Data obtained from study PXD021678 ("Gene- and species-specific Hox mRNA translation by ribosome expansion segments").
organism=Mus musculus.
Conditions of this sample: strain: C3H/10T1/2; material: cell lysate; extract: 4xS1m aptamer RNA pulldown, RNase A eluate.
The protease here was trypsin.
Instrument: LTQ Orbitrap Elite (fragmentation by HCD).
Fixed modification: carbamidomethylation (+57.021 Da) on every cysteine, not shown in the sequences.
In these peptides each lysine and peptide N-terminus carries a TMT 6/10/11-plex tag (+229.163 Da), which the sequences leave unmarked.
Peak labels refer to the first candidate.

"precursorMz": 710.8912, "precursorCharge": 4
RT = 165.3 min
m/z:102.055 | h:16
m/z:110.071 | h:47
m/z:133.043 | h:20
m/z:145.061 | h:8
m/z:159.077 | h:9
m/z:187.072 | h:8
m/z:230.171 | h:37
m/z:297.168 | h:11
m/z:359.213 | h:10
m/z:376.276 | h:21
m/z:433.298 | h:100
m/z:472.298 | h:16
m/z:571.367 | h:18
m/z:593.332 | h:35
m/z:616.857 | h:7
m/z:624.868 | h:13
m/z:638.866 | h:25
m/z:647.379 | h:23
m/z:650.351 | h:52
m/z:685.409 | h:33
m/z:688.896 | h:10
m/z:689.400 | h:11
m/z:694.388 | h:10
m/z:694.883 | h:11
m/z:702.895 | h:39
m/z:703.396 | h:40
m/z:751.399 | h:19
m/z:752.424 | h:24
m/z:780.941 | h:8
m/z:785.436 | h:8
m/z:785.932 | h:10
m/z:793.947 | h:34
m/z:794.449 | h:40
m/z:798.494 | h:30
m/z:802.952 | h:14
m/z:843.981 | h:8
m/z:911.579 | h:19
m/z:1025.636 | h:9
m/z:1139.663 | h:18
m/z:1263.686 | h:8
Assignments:
* 102.06 = immonium E
* 110.07 = immonium H
* 133.04 = immonium C(cam)
* 145.06 = internal-SG
* 159.08 = internal-TG
* 187.07 = internal-GE
* 230.17 = intact tag
* 297.17 = y3²⁺
* 359.21 = b1
* 376.28 = y1
* 433.30 = y2
* 472.30 = b2
* 571.37 = b3
* 593.33 = y3
* 638.87 = b9²⁺
* 650.35 = y4
* 685.41 = b4
* 694.39 = b10-NH3²⁺
* 702.90 = b10²⁺
* 703.40 = b10²⁺ 13C
* 751.40 = y5
* 752.42 = b11²⁺
* 793.95 = b12-H2O²⁺
* 794.45 = b12-H2O²⁺ 13C
* 798.49 = b5
* 802.95 = b12²⁺
* 843.98 = b13-NH3²⁺
* 911.58 = b6
* 1139.66 = b8
Match: ELVNLINNHQVTVISGETGCGK
How sure: very high, 99%
Modified residues: only the fixed ones | Calculated mass: 2839.5268 Da | Error: +3.1 ppm | Matched intensity: 87% | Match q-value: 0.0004 | Source protein: ATP-dependent DNA/RNA helicase DHX36 (Dhx36, Q8VHK9) | Location: 208-229 | Order taken from the database: V13-E17